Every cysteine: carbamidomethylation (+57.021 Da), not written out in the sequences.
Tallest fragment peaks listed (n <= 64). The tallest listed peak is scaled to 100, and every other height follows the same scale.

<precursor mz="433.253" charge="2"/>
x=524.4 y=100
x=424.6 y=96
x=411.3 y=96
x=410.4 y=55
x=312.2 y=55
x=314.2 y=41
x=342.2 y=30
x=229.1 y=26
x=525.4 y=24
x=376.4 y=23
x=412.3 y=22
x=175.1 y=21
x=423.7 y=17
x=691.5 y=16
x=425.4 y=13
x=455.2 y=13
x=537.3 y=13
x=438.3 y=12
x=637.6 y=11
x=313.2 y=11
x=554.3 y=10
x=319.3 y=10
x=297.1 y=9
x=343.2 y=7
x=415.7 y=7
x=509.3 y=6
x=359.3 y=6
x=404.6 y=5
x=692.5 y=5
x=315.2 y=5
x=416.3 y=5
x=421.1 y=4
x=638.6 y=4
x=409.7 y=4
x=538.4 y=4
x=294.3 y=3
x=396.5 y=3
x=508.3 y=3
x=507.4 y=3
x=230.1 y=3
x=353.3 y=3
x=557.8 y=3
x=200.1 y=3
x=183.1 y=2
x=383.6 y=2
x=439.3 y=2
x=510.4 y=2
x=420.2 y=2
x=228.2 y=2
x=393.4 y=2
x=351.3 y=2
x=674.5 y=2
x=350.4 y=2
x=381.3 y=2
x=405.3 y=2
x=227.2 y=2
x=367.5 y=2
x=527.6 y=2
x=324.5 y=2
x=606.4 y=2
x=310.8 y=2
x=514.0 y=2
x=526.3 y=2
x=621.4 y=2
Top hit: GGNLLVHR, confident, 99%
Elemental formula: C37H64N14O10 | Share of listed intensity explained: 70% | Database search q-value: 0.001 | Protein: Uncharacterized protein (Tb08.29O9.64, Q580I0) | Residues the ladder does not order: none
Annotated peaks:
524.4 y4
424.6 precursor-18^2
411.3 y3
312.2 y2
342.2 b4
229.1 b3
525.4 y4+i
376.4 y6^2
412.3 y3+i
175.1 y1
691.5 b7
455.2 b5
537.3 b6-17
438.3 b5-17
637.6 y5
554.3 b6
319.3 y5^2
692.5 b7+i
638.6 y5+i
538.4 b6-17+i
439.3 b5-17+i

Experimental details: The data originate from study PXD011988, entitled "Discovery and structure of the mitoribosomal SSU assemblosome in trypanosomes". organism=Trypanosoma brucei brucei TREU927. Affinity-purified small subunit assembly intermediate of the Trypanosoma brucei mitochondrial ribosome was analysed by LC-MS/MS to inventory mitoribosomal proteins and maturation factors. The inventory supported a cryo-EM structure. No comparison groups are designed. Experimental condition: strain: TREU927; material: affinity-purified mitoribosomal small subunit assembly intermediate. The peptides result from digestion with trypsin. Data were collected on LTQ Orbitrap Elite. Fragment masses are of low resolution, good to about 0.5 m/z.